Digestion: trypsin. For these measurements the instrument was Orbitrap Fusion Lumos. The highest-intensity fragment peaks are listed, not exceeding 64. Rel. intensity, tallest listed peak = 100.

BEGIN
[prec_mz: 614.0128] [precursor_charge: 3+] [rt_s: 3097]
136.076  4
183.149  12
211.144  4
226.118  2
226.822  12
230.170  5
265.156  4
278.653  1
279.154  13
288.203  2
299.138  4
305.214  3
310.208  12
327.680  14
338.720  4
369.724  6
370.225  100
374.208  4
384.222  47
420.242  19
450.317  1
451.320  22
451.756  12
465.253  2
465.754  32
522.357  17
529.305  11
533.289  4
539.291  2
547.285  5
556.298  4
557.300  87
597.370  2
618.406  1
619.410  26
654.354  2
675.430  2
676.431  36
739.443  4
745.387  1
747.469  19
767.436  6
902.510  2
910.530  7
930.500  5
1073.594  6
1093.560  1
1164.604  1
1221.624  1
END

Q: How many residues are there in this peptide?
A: The peptide has 11 residues.

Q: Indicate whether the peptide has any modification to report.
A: Yes, a TMTpro tag on the N-terminus and a TMTpro tag on K11.

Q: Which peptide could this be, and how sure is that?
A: (+304.21)-DHPIYYAGPAK(+304.21) [0.99]

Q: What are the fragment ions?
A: {"y1": 451.32, "y2": 522.36, "y3": 619.41, "y3++": 310.21, "y4": 676.43, "y4++": 338.72, "y5": 747.47, "y6": 910.53, "y7": 1073.59, "b1": 420.24, "b2": 557.30, "b2++": 279.15, "b3": 654.35, "b3++": 327.68, "b4": 767.44, "b4++": 384.22, "b5": 930.50, "b5++": 465.75, "b6": 1093.56, "b6++": 547.29, "b7": 1164.60, "b8": 1221.62, "b2-H2O": 539.29, "a2": 529.31, "a4": 739.44, "a5": 902.51, "internal PI-CO": 183.15, "internal PI": 211.14, "internal AGP": 226.12, "internal PIY": 374.21, "immonium Y": 136.08, "intact tag": 305.21}

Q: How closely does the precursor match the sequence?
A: Calc. m/z 614.0131, error -0.6 ppm.

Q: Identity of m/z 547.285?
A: mz=547.285; ion=b6++; description=the first 6 residues (DHPIYY), charge 2+

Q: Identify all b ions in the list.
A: b1, b2, b3, b4, b5, b6, b7 and b8.